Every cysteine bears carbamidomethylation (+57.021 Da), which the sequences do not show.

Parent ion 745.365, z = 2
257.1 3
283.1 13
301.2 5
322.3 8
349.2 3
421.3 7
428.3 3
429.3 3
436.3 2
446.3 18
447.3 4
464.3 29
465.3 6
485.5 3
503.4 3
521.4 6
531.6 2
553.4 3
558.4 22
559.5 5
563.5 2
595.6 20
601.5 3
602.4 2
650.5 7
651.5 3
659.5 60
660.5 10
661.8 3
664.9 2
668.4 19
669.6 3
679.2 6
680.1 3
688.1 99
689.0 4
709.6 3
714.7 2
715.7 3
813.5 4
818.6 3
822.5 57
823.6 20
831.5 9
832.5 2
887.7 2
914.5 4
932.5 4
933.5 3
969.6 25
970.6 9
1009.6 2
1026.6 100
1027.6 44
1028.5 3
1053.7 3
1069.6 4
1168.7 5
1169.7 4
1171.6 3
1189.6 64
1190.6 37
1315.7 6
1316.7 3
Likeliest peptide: DGKYGFYTHVFR (confidence 0.99)
Modified residues: none; Calculated monoisotopic mass: 1488.7150 Da; Share of listed intensity explained: 89%; Bonds covered: 10 of 11; Measured neutral mass: 1488.715 Da
Matched peaks: {"283.1": "b3-18", "301.2": "b3", "322.3": "y2", "421.3": "y3", "436.3": "a4", "446.3": "b4-18", "464.3": "b4", "465.3": "b4 M+1", "485.5": "y7^2", "503.4": "b5-18", "521.4": "b5", "558.4": "y4", "559.5": "y4 M+1", "595.6": "y9^2", "659.5": "y5 or y10^2", "668.4": "b6", "688.1": "y11^2", "813.5": "b7-18", "822.5": "y6", "823.6": "y6 M+1", "831.5": "b7", "832.5": "b7 M+1", "914.5": "b8-18", "932.5": "b8", "933.5": "b8 M+1", "969.6": "y7", "970.6": "y7 M+1", "1009.6": "y8-17", "1026.6": "y8", "1027.6": "y8 M+1", "1069.6": "b9", "1168.7": "b10", "1169.7": "b10 M+1", "1171.6": "y9-18", "1189.6": "y9", "1190.6": "y9 M+1", "1315.7": "b11", "1316.7": "b11 M+1"}

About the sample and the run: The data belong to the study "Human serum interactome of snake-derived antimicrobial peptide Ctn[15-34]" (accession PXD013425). The specimen is from Homo sapiens. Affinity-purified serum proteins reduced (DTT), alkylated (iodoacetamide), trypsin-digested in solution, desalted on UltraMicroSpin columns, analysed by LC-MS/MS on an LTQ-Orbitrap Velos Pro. The proteins had been digested by trypsin. Instrument: LTQ Orbitrap Velos, CID. Fragment m/z values are accurate only to about 0.5.